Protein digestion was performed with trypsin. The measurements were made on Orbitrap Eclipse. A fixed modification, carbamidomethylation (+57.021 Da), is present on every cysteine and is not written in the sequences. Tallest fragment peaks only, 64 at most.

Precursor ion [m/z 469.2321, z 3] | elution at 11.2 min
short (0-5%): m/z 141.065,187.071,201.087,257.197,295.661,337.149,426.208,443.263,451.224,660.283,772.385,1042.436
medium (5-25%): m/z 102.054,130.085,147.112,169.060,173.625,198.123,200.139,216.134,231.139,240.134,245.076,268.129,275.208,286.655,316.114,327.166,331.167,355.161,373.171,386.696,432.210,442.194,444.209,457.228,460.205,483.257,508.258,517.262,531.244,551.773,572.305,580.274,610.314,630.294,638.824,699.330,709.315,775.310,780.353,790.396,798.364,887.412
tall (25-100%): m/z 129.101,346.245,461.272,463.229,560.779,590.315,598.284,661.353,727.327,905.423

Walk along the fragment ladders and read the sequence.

The precursor's neutral mass is 1404.674 Da, given m/z 469.2321 and charge 3+.

y fragments, read from the C-terminus, starting with one water and one proton (19.018):
y1 147.112: +128.094 = K
y2 275.208: +128.096 = K
y3 346.245: +71.037 = A
y4 461.272: +115.027 = D
y5 590.315: +129.043 = E
y6 661.353: +71.038 = A
y7 790.396: +129.043 = E
y8 905.423: +115.027 = D
From the last y ion up to MH+: 500.26 = a gap of unknown composition

We read the b series from the N-terminus, starting from a proton (1.007):
b(n) 187.071: +186.064 = a mass that would fit W, or A + D, or E + G
b(n) 373.171: +186.100 = a mass that would fit S + V

The complement of y 905.423 lies 128.10 from b 373.171: K

Combined: <gap 186.064><gap 186.100>KDEAEDAKK. These steps give only the mass of each gap.

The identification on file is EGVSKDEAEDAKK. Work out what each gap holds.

186.064 Da is EG, whose residues add up to 186.064.
186.100 Da is VS, whose residues add up to 186.100.
The peptide's calculated mass is 1404.673 Da.

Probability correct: 99%
Marked peaks:
| m/z | ion |
|---|---|
| 102.054 | a1 |
| 129.101 | y1-H2O |
| 130.085 | y1-NH3 |
| 147.112 | y1 |
| 169.060 | b2-H2O |
| 173.625 | y3^2 |
| 187.071 | b2 |
| 198.123 | internal SK-H2O |
| 200.139 | internal AK |
| 201.087 | internal EA |
| 216.134 | internal SK |
| 231.139 | y4^2 |
| 245.076 | internal DE |
| 257.197 | y2-H2O |
| 268.129 | b3-H2O |
| 275.208 | y2 |
| 286.655 | y5-H2O^2 |
| 295.661 | y5^2 |
| 316.114 | internal DEA |
| 346.245 | y3 |
| 355.161 | b4-H2O |
| 373.171 | b4 |
| 386.696 | y7-H2O^2 |
| 443.263 | y4-H2O |
| 444.209 | y8-H2O^2 |
| 460.205 | internal SKDE |
| 461.272 | y4 |
| 463.229 | precursor-H2O^3 |
| 483.257 | b5-H2O |
| 508.258 | y9-H2O^2 |
| 517.262 | y9^2 |
| 551.773 | y10-H2O^2 |
| 560.779 | y10^2 |
| 572.305 | y5-H2O |
| 590.315 | y5 |
| 598.284 | b6-H2O |
| 610.314 | y11^2 |
| 630.294 | b12^2 |
| 638.824 | y12^2 |
| 661.353 | y6 |
| 727.327 | b7-H2O |
| 772.385 | y7-H2O |
| 790.396 | y7 |
| 798.364 | b8-H2O |
| 887.412 | y8-H2O |
| 905.423 | y8 |
| 1042.436 | b10-H2O |